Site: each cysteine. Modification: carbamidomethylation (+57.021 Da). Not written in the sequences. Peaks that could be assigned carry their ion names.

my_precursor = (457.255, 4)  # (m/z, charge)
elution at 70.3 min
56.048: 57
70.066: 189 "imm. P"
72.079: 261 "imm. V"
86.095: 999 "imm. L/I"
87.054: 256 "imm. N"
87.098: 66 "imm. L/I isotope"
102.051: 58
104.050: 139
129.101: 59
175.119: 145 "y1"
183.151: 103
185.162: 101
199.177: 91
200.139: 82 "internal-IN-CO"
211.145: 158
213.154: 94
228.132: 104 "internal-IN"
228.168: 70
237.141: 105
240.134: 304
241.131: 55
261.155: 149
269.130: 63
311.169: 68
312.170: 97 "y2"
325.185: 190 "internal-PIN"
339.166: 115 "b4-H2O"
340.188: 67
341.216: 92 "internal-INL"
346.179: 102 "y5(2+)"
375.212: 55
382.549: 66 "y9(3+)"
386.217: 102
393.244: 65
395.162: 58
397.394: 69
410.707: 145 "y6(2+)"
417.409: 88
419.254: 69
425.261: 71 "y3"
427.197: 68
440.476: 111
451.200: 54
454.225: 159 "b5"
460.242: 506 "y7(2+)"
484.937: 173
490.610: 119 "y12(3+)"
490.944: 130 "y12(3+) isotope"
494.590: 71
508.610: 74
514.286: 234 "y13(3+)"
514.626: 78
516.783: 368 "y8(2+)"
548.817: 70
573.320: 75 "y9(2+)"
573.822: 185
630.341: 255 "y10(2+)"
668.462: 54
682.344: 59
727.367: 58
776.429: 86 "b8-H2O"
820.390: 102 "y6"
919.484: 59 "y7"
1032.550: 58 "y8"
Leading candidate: EGVAPINLIVEHELHR [confident]
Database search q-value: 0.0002
Neutral mass: 1824.991 Da
Stretches of unproven order: E1-V3, H12-E13

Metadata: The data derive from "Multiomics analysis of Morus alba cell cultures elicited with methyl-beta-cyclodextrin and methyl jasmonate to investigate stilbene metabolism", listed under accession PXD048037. This one is from Morus alba. Experimental condition: material: suspension culture cells; extract: total protein, phenol extraction, tryptic digest; time: 24 h. Digested with trypsin. Mass spectrometer 6550 iFunnel Q-TOF LC/MS, fragmentation CID.